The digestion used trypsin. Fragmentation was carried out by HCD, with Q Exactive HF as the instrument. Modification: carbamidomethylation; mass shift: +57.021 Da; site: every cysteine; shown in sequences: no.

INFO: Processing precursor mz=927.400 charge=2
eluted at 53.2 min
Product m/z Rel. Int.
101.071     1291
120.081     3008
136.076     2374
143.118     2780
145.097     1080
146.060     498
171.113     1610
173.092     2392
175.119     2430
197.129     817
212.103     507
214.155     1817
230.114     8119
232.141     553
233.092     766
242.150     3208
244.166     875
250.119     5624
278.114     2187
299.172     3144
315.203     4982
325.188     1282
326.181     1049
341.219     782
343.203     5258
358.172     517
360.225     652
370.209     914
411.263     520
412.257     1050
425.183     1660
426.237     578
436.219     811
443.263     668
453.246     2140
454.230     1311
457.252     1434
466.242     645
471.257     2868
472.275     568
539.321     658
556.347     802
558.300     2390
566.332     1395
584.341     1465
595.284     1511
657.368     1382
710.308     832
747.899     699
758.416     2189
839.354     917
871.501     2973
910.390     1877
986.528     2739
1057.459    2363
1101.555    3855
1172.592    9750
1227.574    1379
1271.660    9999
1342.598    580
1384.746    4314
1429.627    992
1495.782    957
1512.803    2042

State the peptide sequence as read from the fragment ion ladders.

The neutral mass calculated from the precursor m/z 927.400 and charge 2+ is 1852.785 Da.

Beginning at water plus a proton (19.018), read the y ions from the C-terminus:
y1 175.119: +156.101 = R
y3 466.242: +291.123 = a gap that may be Q + Y (this step gives no order)
y4 595.284: +129.042 = E
y5 710.308: +115.024 = D
y6 839.354: +129.046 = E
y7 910.390: +71.036 = A
y8 1057.459: +147.069 = F
y10 1227.574: +170.115 = a gap that may be A + V, or G + L/I (this step gives no order)
y11 1342.598: +115.024 = D
y12 1429.627: +87.029 = S
From the final y ion to the full peptide (MH+): 424.17 = a gap, left open

b series, reading in from the N-terminus, initial value a proton (1.007):
b2 278.114: +277.107 = a gap that may be N + Y (this step gives no order)
b3 425.183: +147.069 = F

Putting the steps together: <277.107>FSD<170.115>FAEDE<291.123>R. This is not a full sequence.

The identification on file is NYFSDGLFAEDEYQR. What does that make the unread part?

NY weighs 277.106, for the gap of 277.107.
GL weighs 170.106, for the gap of 170.115.
YQ weighs 291.122, for the gap of 291.123.
Its calculated mass is 1852.790 Da, and the precursor gives 1852.785.

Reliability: 99%
What each peak is:
175.119	y1+
466.242	y3+
595.284	y4+
710.308	y5+
839.354	y6+
910.390	y7+
1057.459	y8+
1227.574	y10+
1342.598	y11+
1429.627	y12+
278.114	b2+
425.183	b3+
250.119	a2+
101.071	imm(Q)
120.081	imm(F)
136.076	imm(Y)